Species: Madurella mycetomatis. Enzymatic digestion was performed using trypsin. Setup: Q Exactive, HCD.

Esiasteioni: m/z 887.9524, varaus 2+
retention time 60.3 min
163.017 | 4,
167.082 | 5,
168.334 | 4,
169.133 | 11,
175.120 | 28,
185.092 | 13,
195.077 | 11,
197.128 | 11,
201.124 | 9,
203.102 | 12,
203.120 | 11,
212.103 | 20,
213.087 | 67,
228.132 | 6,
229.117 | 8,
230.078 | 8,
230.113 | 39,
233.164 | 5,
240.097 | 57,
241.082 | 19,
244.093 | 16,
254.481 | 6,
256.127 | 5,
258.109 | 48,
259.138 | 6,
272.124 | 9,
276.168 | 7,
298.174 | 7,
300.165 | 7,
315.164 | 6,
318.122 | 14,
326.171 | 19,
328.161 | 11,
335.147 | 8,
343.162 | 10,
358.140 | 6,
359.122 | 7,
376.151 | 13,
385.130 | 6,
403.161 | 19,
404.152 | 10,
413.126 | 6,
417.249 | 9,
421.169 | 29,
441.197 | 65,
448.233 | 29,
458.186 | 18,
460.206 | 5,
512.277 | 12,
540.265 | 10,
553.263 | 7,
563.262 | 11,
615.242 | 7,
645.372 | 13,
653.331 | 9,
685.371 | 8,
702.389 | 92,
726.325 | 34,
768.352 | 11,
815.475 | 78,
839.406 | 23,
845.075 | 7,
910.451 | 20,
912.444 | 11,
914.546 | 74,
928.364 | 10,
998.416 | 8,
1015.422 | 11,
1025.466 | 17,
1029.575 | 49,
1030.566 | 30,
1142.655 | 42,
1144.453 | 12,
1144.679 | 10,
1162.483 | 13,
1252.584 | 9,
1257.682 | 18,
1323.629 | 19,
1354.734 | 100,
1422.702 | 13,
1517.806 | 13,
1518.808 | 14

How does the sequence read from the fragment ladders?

The precursor ion at m/z 887.9524 carries charge 2+, so its neutral mass is 1773.890 Da.

y ladder, starting at 19.018 for water plus a proton, read from the C-terminus:
y1 175.120: +156.102 = R
y2 276.168: +101.048 = T
y? 645.372: +369.204 = a gap (residues unknown)
y? 702.389: +57.017 = G
y? 815.475: +113.086 = L/I
y? 914.546: +99.071 = V
y? 1029.575: +115.029 = D
y? 1142.655: +113.080 = L/I
y? 1257.682: +115.027 = D
y? 1354.734: +97.052 = P
y? 1517.806: +163.072 = Y
From the last y ion up to MH+: 257.09 = possibly C(+57.02) + P, or E + Q (order not shown)

We read the b series from the N-terminus, starting from a proton (1.007):
b2 258.109: +257.102 = possibly A + W, or C(+57.02) + P, or E + Q (order not shown)
b3 421.169: +163.060 = Y

Putting the steps together: [257.102]YPDLDVLG[369.204]TR. This is not a full sequence. L is written for L/I.

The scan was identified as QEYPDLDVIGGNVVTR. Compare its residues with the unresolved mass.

- QE: calculated 257.101, observed 257.102
- GNVV: calculated 369.201, observed 369.204
Calculated mass 1773.890 Da; observed 1773.890 Da.

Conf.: 99%
Explained peaks:
y1: 175.12
internal PD-CO: 185.09
internal VT: 201.12
internal PD: 213.09
internal DL: 229.12
a2: 230.11
b2-H2O: 240.10
b2-NH3: 241.08
b2: 258.11
y2-NH3: 259.14
y2: 276.17
internal PDL: 326.17
internal GGNV: 328.16
internal YPD: 376.15
b3-H2O: 403.16
b3-NH3: 404.15
b3: 421.17
internal PDLD: 441.20
internal PDLDV: 540.27
b5-H2O: 615.24
y6: 645.37
y7-NH3: 685.37
y7: 702.39
y8: 815.48
y9: 914.55
y10: 1029.58
y11: 1142.66
y12: 1257.68
y13: 1354.73
y14: 1517.81
y14 isotope: 1518.81